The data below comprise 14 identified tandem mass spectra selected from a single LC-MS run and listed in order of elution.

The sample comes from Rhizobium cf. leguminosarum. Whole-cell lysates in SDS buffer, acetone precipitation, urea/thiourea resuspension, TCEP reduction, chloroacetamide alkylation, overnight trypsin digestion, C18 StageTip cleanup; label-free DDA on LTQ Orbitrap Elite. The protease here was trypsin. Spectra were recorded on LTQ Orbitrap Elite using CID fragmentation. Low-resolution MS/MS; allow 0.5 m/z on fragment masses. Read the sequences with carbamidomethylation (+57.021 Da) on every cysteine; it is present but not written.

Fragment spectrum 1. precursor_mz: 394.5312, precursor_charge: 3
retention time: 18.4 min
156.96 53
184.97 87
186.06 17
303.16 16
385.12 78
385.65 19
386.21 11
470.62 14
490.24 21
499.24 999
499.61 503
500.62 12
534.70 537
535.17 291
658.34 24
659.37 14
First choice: IAGYTEDEKR 90%
Molecular formula: C50H80N14O19 | Calculated mass: 1180.5724 Da | Cleavages seen: 2 of 9 | Observed mass: 1180.572 Da | Residues the ladder does not order: G3-R10
Annotated peaks:
mz,ion
499.24,y8²⁺
534.70,y9²⁺
184.97,b2
658.34,y5-H2O
490.24,y8-H2O²⁺
659.37,y5-H2O 13C

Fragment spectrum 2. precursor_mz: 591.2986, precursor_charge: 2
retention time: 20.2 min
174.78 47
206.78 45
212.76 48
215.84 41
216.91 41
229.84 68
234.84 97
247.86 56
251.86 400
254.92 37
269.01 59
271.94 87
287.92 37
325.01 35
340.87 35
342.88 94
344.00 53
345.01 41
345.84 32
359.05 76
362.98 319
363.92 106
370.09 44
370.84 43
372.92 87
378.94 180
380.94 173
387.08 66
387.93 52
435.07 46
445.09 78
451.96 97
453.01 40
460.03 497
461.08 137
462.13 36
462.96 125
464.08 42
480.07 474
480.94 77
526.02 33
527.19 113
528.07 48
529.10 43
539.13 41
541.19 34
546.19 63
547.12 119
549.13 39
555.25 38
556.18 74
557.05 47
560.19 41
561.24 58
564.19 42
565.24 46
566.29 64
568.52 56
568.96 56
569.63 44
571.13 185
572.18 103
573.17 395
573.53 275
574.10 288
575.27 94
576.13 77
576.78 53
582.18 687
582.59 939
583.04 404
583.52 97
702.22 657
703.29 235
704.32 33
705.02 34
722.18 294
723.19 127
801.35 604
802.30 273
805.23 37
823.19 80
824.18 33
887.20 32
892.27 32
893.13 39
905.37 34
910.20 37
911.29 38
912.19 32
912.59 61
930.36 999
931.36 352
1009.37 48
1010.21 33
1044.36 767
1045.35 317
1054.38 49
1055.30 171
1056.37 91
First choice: HNEVIETSPR 99%
Molecular formula: C49H80N16O18 | Calculated mass: 1180.5836 Da | Cleavages seen: 7 of 9 | Observed mass: 1180.583 Da | Residues the ladder does not order: I5-E6, P9-R10
Annotated peaks:
mz,ion
930.36,y8
1044.36,y9
582.18,prec-H2O²⁺
702.22,y6
801.35,y7
460.03,y4
480.07,b4
251.86,b2
931.36,y8 13C
362.98,b3-H2O
1045.35,y9 13C
722.18,b6
802.30,y7 13C
703.29,y6 13C
571.13,y5-H2O
380.94,b3
461.08,y4 13C
723.19,b6 13C
462.96,b4-NH3
234.84,b2-NH3
271.94,y2
823.19,b7
480.94,b4 13C
359.05,y3
464.08,b4-NH3 13C
805.23,b7-H2O
910.20,b8
824.18,b7 13C
892.27,b8-H2O

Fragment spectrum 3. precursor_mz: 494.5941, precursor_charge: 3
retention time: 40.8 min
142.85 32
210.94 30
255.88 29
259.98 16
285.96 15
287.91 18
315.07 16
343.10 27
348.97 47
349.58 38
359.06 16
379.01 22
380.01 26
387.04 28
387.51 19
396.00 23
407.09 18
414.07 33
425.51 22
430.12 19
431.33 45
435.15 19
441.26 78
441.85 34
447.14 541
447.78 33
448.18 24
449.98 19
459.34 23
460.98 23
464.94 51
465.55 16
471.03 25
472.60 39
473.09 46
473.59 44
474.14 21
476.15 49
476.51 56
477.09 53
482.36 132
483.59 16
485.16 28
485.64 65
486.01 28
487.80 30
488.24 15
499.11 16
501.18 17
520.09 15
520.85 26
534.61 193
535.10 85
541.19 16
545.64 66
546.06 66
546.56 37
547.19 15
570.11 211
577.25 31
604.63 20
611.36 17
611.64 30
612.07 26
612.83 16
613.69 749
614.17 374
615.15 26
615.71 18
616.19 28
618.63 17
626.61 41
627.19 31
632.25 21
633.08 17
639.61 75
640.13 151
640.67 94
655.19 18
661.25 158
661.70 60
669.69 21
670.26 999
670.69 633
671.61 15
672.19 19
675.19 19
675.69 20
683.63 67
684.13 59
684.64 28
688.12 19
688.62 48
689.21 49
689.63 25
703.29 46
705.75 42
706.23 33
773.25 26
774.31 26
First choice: AALSAAQIDLDHTR 90%
Molecular formula: C62H104N20O22 | Calculated mass: 1480.7634 Da | Cleavages seen: 4 of 13 | Observed mass: 1480.760 Da | Residues the ladder does not order: A6-R14
Annotated peaks:
mz,ion
670.26,y12²⁺
613.69,y11²⁺
447.14,y12³⁺
570.11,y10²⁺
534.61,y9²⁺
661.25,y12-H2O²⁺
343.10,b4

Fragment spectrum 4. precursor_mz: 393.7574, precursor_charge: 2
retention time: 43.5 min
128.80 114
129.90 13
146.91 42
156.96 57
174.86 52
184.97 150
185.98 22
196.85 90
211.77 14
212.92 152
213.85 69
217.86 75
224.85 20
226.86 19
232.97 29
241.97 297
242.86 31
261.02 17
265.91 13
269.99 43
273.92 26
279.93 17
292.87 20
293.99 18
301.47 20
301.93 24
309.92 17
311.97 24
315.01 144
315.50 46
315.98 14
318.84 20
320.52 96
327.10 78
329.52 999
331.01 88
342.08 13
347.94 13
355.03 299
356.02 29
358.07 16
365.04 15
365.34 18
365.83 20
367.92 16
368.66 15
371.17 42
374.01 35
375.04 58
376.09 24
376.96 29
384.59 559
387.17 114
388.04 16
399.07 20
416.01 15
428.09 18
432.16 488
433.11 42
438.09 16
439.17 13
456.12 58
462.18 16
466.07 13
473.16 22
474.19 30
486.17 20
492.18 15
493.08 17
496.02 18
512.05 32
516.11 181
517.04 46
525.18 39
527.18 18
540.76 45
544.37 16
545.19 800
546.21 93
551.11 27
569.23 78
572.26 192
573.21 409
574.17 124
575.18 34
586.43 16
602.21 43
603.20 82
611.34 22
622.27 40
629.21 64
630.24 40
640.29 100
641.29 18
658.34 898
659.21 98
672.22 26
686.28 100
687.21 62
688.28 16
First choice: GALLTLAK 99%
Molecular formula: C36H67N9O10 | Calculated mass: 785.5011 Da | Cleavages seen: 6 of 7 | Observed mass: 785.500 Da | Residues the ladder does not order: G1-A2
Annotated peaks:
mz,ion
329.52,y6²⁺
658.34,y6
545.19,y5
384.59,prec-H2O²⁺
432.16,y4
355.03,b4
241.97,b3
640.29,b7
659.21,y6 13C
546.21,y5 13C
331.01,y3
569.23,b6
327.10,a4
456.12,b5
146.91,y1
433.11,y4 13C
622.27,b7-H2O
356.02,b4 13C
551.11,b6-H2O

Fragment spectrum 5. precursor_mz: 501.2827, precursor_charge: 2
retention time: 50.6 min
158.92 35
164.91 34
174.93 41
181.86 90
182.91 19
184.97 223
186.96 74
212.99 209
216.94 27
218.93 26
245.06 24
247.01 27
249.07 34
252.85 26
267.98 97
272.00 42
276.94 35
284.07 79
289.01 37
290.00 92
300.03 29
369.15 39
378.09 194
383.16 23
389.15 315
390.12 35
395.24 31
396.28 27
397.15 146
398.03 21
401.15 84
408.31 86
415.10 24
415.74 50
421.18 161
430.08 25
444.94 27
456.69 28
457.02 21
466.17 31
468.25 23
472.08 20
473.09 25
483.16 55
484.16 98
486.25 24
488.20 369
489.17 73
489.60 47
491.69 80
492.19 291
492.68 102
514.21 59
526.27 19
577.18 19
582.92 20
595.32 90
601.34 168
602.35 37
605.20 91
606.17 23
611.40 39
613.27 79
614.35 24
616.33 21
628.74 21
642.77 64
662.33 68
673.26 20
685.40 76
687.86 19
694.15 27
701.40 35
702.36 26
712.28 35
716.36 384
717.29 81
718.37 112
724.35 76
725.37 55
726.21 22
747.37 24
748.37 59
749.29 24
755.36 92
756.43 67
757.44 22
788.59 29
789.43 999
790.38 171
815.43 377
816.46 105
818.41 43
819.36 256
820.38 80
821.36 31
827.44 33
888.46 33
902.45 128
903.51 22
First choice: VSVDLVVDR 99%
Molecular formula: C43H76N12O15 | Calculated mass: 1000.5553 Da | Cleavages seen: 8 of 8 | Observed mass: 1000.551 Da | Residues the ladder does not order: none
Annotated peaks:
mz,ion
716.36,y6
815.43,y7
488.20,y4
389.15,y3
492.19,prec-H2O²⁺
601.34,y5
902.45,y8
816.46,y7 13C
267.98,b3-H2O
290.00,y2
595.32,b6-H2O
408.31,y7²⁺
401.15,b4
717.29,y6 13C
613.27,b6
489.17,y4 13C
514.21,b5
602.35,y5 13C
390.12,y3 13C
712.28,b7
827.44,b8
614.35,b6 13C
383.16,b4-H2O
903.51,y8 13C

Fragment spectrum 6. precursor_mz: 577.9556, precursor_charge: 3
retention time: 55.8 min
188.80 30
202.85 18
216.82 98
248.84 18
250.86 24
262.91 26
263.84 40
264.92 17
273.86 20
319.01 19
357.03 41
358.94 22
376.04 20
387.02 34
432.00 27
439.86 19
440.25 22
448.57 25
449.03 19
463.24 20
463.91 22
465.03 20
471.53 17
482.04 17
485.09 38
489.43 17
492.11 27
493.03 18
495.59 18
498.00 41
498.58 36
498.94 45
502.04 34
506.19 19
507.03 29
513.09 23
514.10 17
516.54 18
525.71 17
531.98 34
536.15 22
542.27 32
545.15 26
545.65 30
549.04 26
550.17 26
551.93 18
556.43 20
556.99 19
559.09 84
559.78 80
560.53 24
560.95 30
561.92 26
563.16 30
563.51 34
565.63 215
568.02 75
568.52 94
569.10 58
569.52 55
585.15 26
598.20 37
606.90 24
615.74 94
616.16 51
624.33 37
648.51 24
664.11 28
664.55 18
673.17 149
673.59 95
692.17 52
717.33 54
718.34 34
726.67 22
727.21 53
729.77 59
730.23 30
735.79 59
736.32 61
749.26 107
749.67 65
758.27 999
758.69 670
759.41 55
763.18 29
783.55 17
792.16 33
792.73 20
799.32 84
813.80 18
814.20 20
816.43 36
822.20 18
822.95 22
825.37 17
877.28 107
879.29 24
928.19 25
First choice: SEGIDIHTGASDIAFAK 99%
Molecular formula: C75H118N20O27 | Calculated mass: 1730.8475 Da | Cleavages seen: 4 of 16 | Observed mass: 1730.845 Da | Residues the ladder does not order: S1-E2, G3-I4, H7-K17
Annotated peaks:
mz,ion
758.69,y15²⁺
673.17,y13²⁺
615.74,y12²⁺
559.09,y11²⁺

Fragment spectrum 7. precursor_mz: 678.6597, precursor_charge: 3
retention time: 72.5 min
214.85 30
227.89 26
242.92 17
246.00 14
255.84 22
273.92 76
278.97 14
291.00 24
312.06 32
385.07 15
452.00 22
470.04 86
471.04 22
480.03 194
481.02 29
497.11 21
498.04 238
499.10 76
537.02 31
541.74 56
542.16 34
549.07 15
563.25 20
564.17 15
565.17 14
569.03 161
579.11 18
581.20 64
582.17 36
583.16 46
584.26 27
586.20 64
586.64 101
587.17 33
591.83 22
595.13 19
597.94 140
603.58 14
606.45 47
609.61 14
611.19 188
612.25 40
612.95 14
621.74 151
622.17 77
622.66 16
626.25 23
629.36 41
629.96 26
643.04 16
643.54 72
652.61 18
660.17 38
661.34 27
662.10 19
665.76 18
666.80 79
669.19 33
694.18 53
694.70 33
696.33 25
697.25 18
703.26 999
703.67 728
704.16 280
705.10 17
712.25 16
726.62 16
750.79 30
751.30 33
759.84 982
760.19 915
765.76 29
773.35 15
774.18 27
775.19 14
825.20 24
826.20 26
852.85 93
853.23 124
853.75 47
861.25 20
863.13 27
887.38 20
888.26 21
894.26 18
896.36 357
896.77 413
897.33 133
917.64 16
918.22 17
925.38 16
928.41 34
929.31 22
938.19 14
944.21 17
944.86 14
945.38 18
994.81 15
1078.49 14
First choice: EISWIYCGDTIDPVHTK 99%
Molecular formula: C91H136N22O29S | Calculated mass: 2032.9564 Da | Cleavages seen: 8 of 16 | Observed mass: 2032.957 Da | Residues the ladder does not order: E1-I2, G8-I11, P13-K17
Annotated peaks:
mz,ion
703.26,y12²⁺
759.84,y13²⁺
896.77,y15²⁺
498.04,b4-H2O
611.19,b5-H2O
569.03,y14³⁺
621.74,y11²⁺
597.94,y15³⁺
853.23,y14²⁺
499.10,b4-H2O 13C
581.20,y5
541.74,y10²⁺
629.36,b5
612.25,b5-H2O 13C
696.33,y6

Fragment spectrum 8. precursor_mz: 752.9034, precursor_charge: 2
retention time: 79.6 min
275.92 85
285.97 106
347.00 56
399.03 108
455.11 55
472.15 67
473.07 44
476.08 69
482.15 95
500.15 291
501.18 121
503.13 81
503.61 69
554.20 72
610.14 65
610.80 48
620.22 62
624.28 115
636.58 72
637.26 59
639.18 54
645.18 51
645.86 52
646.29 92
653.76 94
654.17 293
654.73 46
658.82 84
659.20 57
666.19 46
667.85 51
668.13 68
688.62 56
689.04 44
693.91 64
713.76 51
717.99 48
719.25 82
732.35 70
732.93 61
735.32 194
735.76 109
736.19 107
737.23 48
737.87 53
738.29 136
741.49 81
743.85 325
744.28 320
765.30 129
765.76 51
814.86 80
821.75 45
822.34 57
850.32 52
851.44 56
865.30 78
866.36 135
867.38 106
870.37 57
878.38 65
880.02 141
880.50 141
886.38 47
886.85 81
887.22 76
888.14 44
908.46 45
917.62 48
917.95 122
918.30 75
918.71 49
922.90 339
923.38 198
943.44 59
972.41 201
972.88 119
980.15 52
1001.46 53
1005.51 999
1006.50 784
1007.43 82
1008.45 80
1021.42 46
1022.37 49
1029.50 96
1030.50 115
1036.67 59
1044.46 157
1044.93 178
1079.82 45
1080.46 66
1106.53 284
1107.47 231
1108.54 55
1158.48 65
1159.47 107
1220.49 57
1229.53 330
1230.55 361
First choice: DVALTPGIEAYVTR 99%
Molecular formula: C67H109N17O22 | Calculated mass: 1503.7933 Da | Cleavages seen: 7 of 13 | Observed mass: 1503.792 Da | Residues the ladder does not order: D1-A3, E9-V12, T13-R14
Annotated peaks:
mz,ion
1005.51,y9
1006.50,y9 13C
1229.53,b12
743.85,prec-H2O²⁺
654.17,b7
500.15,b5
1106.53,y10
1107.47,y10 13C
738.29,y6
501.18,b5 13C
399.03,b4
285.97,b3
482.15,b5-H2O
503.13,y9²⁺
472.15,a5
878.38,b9-H2O
851.44,y7
908.46,y8

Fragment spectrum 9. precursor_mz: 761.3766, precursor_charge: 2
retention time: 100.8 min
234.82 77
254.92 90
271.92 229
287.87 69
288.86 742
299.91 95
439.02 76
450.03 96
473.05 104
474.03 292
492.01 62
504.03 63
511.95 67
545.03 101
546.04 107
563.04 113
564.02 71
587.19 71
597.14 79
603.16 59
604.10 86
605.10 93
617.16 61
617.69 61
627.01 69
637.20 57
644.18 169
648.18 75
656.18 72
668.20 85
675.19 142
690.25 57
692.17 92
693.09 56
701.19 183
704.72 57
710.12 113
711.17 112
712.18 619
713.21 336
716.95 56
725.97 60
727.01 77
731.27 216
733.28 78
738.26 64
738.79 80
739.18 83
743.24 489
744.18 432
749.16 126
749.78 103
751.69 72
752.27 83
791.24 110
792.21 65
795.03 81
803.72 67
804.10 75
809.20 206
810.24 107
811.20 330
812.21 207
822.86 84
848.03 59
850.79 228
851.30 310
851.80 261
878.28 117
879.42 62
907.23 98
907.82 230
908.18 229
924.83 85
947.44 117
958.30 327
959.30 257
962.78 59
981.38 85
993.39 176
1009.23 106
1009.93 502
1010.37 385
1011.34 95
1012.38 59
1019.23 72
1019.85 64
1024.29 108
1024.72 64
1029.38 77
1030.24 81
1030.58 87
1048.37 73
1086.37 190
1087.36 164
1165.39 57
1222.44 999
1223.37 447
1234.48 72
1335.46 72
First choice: WIGGDDFSGIWLR 99%
Molecular formula: C72H100N18O19 | Calculated mass: 1520.7412 Da | Cleavages seen: 8 of 12 | Observed mass: 1520.739 Da | Residues the ladder does not order: G4-D5, D6-F7, S8-G9, L12-R13
Annotated peaks:
mz,ion
1222.44,y11
1223.37,y11 13C
474.03,y3
271.92,a2
731.27,y6
993.39,y8
644.18,y5 or b6
878.28,b8 or y7
791.24,b7
299.91,b2
668.20,y12²⁺
752.27,prec-H2O²⁺
1030.24,b10-H2O
1048.37,b10
1234.48,b11
1335.46,y12
587.19,y4
792.21,b7 13C
1165.39,y10

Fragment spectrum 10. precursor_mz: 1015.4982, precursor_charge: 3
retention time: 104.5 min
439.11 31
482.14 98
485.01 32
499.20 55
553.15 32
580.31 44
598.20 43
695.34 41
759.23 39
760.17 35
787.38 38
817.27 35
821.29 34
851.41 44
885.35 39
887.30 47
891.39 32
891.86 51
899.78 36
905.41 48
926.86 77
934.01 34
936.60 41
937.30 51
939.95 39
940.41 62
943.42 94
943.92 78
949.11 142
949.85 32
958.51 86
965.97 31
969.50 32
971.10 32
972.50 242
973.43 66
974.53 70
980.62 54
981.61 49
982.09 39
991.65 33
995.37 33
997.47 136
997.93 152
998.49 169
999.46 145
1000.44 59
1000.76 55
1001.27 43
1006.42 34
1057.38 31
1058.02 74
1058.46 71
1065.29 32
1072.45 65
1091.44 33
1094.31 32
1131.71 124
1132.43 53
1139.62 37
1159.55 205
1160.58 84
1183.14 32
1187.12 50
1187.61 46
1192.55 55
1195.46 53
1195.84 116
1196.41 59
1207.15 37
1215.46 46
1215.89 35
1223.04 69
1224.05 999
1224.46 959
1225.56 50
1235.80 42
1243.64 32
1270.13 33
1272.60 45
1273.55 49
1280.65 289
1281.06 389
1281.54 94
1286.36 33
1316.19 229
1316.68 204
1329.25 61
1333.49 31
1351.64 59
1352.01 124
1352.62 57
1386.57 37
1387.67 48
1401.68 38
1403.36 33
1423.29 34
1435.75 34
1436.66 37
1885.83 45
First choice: AEAAAALGQFDFAGDDHVVPFQVEGLDVR 99%
Molecular formula: C136H202N36O44 | Calculated mass: 3043.4676 Da | Cleavages seen: 12 of 28 | Observed mass: 3043.473 Da | Residues the ladder does not order: A1-E2, D11-F12, A13-V19, P20-Q22, V23-E24, G25-R29
Annotated peaks:
mz,ion
1224.05,y22²⁺
1281.06,y23²⁺
1316.19,y24²⁺
1159.55,y10
949.11,y27³⁺
1131.71,y20²⁺
1352.01,y25²⁺
1195.84,y21²⁺
943.42,b19²⁺
1160.58,y10 13C
1058.02,y19²⁺
1192.55,b12
1885.83,b19
598.20,b7
787.38,y7
1243.64,b24²⁺

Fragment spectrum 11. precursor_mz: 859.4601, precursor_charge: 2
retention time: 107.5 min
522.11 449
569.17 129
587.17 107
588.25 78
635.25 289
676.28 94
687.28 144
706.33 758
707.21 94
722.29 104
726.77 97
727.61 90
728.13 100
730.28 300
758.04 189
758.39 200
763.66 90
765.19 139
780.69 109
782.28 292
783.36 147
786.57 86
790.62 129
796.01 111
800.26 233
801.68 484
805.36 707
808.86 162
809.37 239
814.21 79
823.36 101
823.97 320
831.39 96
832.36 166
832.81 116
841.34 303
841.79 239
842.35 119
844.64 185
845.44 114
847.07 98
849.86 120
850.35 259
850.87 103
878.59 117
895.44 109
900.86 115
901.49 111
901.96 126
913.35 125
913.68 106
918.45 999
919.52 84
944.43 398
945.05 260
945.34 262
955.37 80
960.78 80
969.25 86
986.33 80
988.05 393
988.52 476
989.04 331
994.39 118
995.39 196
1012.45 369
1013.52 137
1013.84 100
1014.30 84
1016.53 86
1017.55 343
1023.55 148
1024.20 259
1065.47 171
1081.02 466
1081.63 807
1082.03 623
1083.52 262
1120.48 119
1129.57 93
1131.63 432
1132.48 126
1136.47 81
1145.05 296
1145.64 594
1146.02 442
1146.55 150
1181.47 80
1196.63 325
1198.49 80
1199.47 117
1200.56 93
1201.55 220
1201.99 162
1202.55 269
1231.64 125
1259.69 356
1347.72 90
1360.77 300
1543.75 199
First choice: EEVTGANVLVAIFAER 99%
Molecular formula: C76H124N20O25 | Calculated mass: 1716.9046 Da | Cleavages seen: 12 of 15 | Observed mass: 1716.906 Da | Residues the ladder does not order: F13-E15
Annotated peaks:
mz,ion
918.45,y8
706.33,y6
805.36,y7
522.11,y4
1131.63,y10
1012.45,b10
1259.69,y12
1017.55,y9
1196.63,b12
730.28,y14²⁺
1360.77,y13
782.28,b8-H2O
635.25,y5
1202.55,y11
1083.52,b11
850.35,prec-H2O²⁺
800.26,b8
1543.75,b15
1065.47,b11-H2O
783.36,b8-H2O 13C
1013.52,b10 13C
569.17,b6-H2O
1132.48,y10 13C
913.35,b9
994.39,b10-H2O
901.49,y8-NH3
895.44,b9-H2O
587.17,b6
707.21,y6 13C
919.52,y8 13C

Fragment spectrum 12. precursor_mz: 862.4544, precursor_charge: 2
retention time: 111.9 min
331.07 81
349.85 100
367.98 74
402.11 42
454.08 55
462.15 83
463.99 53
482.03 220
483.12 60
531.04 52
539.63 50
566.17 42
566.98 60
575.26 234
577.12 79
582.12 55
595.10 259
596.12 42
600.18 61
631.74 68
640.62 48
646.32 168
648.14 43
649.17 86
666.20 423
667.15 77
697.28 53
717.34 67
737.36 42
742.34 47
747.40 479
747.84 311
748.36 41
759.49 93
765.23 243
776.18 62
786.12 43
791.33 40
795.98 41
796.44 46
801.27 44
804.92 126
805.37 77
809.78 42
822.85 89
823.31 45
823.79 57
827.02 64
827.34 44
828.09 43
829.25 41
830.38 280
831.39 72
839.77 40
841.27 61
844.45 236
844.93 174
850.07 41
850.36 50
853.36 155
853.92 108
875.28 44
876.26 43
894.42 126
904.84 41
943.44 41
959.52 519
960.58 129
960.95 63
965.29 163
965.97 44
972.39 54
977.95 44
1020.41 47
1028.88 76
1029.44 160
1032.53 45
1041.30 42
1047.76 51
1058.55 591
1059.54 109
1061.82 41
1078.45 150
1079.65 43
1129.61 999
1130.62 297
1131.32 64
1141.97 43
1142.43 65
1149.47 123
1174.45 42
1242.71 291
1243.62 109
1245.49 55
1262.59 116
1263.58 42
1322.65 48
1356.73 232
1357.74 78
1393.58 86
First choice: DDHNLAVEALALMLAK 99%
Molecular formula: C75H126N20O24S | Calculated mass: 1722.8975 Da | Cleavages seen: 13 of 15 | Observed mass: 1722.894 Da | Residues the ladder does not order: L14-K16
Annotated peaks:
mz,ion
1129.61,y11
1058.55,y10
959.52,y9
747.40,y14²⁺
666.20,b6
1130.62,y11 13C
1242.71,y12
830.38,y8
595.10,b5
765.23,b7
575.26,y5
1356.73,y13
482.03,b4
646.32,y6
965.29,b9
853.36,prec-H2O²⁺
1078.45,b10
960.58,y9 13C
894.42,b8
804.92,y15²⁺
1149.47,b11
1262.59,b12
1059.54,y10 13C
1243.62,y12 13C
759.49,y7
649.17,b6-NH3
1393.58,b13
462.15,y4
331.07,y3
577.12,b5-H2O
1357.74,y13 13C
667.15,b6 13C
367.98,b3
831.39,y8 13C
483.12,b4 13C
454.08,a4
1245.49,b12-NH3
463.99,b4-H2O
742.34,y7-NH3
648.14,b6-H2O
1263.58,b12 13C
737.36,a7
596.12,b5 13C

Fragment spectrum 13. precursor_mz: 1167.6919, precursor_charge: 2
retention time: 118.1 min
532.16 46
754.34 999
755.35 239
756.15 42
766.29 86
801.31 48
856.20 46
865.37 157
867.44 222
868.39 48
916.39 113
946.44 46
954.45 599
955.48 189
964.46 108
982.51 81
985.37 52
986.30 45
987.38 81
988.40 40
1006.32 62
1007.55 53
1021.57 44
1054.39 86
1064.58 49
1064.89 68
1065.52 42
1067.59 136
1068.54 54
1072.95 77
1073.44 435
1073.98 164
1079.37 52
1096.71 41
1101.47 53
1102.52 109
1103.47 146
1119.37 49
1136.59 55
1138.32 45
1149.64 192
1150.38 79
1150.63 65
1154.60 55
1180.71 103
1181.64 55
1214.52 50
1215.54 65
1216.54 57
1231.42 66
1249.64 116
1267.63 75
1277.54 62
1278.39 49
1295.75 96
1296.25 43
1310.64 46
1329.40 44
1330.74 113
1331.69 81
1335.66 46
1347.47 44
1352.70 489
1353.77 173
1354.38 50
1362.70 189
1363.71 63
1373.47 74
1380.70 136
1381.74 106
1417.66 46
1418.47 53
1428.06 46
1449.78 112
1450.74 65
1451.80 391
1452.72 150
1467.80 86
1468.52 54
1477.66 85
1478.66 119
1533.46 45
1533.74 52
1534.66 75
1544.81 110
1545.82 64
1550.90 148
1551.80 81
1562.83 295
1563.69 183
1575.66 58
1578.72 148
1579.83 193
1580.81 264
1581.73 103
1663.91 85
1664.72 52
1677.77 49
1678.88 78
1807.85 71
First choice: LGTVGGTALIVGDLISLPIQQLR 90%
Molecular formula: C105H184N28O31 | Calculated mass: 2333.3682 Da | Cleavages seen: 8 of 22 | Observed mass: 2333.369 Da | Residues the ladder does not order: L1-I10, P18-R23
Annotated peaks:
mz,ion
754.34,y6
954.45,y8
1352.70,y12
1451.80,y13
1562.83,b17-H2O
1580.81,b17
755.35,y6 13C
867.44,y7
1362.70,b15-H2O
955.48,y8 13C
1563.69,b17-H2O 13C
1353.77,y12 13C
865.37,b10-H2O
1452.72,y13 13C
1380.70,b15
1067.59,y9
1249.64,b14-H2O
1449.78,b16-H2O
964.46,b11-H2O
1381.74,b15 13C
1581.73,b17 13C
1180.71,y10
1295.75,y11
1467.80,b16
982.51,b11
1267.63,b14
1450.74,b16-H2O 13C
1363.71,b15-H2O 13C
1154.60,b13
1181.64,y10 13C
1136.59,b13-H2O
1068.54,y9 13C
868.39,y7 13C
1335.66,y12-NH3
1021.57,b12-H2O

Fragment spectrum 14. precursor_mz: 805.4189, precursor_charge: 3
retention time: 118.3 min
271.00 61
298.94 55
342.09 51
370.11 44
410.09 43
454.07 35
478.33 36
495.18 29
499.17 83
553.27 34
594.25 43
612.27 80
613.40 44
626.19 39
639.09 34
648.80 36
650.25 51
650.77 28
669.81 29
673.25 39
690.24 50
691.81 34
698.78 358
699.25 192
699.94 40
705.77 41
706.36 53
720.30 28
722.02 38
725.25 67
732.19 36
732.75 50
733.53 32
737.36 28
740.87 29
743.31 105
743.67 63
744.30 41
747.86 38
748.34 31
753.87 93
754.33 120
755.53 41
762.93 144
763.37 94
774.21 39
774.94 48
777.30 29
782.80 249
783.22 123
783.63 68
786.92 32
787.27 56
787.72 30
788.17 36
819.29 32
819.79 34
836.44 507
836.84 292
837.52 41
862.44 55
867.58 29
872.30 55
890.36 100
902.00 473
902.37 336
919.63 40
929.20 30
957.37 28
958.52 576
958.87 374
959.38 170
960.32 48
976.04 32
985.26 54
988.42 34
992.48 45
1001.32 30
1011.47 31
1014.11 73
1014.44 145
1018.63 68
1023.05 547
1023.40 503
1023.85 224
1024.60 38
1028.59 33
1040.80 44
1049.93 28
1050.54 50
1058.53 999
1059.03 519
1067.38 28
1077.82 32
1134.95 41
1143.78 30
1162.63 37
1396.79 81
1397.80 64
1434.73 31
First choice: AGGLAELMFQPHDIDDLIAFLK 99%
Molecular formula: C111H172N26O32S | Calculated mass: 2413.2352 Da | Cleavages seen: 12 of 21 | Observed mass: 2413.235 Da | Residues the ladder does not order: A1-L4, D13-I14, D16-I18, A19-K22
Annotated peaks:
mz,ion
1058.53,y18²⁺
958.52,y16²⁺
1023.05,y17²⁺
836.44,y14²⁺
902.00,y15²⁺
698.78,y12²⁺
1014.44,y17-NH3²⁺ or y17-H2O²⁺
743.31,b8
890.36,b9
763.37,y13²⁺
753.87,y13-H2O²⁺
499.17,b6
1396.79,y12
612.27,b7
1397.80,y12 13C
650.25,y11²⁺
370.11,b5
594.25,b7-H2O
1162.63,y10
478.33,y4
819.29,y7
740.87,b14²⁺